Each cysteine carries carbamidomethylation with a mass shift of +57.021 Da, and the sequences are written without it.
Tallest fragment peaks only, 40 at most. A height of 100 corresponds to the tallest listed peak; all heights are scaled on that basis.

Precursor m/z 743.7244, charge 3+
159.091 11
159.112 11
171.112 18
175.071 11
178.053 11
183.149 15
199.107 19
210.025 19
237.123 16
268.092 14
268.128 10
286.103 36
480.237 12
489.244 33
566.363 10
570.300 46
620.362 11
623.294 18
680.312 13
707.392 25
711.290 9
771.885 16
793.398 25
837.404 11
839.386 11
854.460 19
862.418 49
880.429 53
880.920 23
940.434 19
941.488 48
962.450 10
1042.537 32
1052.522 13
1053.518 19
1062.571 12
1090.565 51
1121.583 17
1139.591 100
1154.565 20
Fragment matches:
1139.591: y11
880.429: b8
1090.565: b10
862.418: b8-H2O
941.488: y9
570.300: y11^2
489.244: b9^2
1042.537: y10
707.392: y7
793.398: b7
199.107: int PT
854.460: y8
623.294: b5
171.112: int LG
1121.583: y11-H2O
680.312: b6
480.237: b9-H2O^2
1062.571: a10
159.091: Imm-W
620.362: y6
175.071: int SS
Peptide call: AWDHLGLSPIPTSFSSLSSVK - very high, 99%
Molecular formula: C102H157N25O31
Calculated monoisotopic mass: 2228.1477 Da
Precursor mass error: +1.6 ppm
Explained intensity: 68%
Bond coverage: 11 of 20
Measured neutral mass: 2228.151 Da
Stretches of unproven order: A1-L5, S16-K21

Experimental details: Derived from Arabidopsis thaliana. Cleavage enzyme: trypsin.